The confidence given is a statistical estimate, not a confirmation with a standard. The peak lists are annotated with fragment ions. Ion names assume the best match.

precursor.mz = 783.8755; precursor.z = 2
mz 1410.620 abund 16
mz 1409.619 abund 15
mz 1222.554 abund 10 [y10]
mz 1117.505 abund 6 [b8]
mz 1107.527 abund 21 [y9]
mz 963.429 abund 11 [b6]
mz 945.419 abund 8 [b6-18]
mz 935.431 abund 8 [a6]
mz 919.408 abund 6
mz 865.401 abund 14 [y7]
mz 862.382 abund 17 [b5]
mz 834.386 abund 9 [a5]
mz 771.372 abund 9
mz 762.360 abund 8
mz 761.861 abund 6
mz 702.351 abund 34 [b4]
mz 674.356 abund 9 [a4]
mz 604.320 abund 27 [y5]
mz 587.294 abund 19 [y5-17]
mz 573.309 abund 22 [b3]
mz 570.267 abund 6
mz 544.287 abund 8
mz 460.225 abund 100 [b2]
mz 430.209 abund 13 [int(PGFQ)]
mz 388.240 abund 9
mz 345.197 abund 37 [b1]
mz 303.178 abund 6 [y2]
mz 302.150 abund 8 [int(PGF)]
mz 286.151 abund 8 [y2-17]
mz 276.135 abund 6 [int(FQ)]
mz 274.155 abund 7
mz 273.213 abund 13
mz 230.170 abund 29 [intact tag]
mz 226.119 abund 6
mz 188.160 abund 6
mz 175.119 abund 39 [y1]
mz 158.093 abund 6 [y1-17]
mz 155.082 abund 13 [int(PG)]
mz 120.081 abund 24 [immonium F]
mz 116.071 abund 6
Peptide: [TMT6plex]-DDLEC[Carbamidomethyl]TPGFQR
Certainty: 99%
Mods: a TMT 6/10/11-plex tag on the N-terminus and carbamidomethylation on C5; Precursor error: +1.1 ppm; Bonds covered: 9 of 10; Measured neutral mass: 1565.736 Da; Cleavage: one end was not made by the enzyme; Residues the ladder does not order: P7-G8

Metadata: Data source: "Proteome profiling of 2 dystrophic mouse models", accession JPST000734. The sample originates from Mus musculus. Sample conditions: strain: C57BL/6 background; material: tibialis anterior muscle; health: mixed: healthy and Duchenne muscular dystrophy models; time: 80 weeks of age; multiplexed genotypes: wild type, mdx, mdx52 (3 mice each); fraction: IEF fraction 10. The peptides result from digestion with trypsin. MS instrument: Q Exactive | fragmentation: HCD.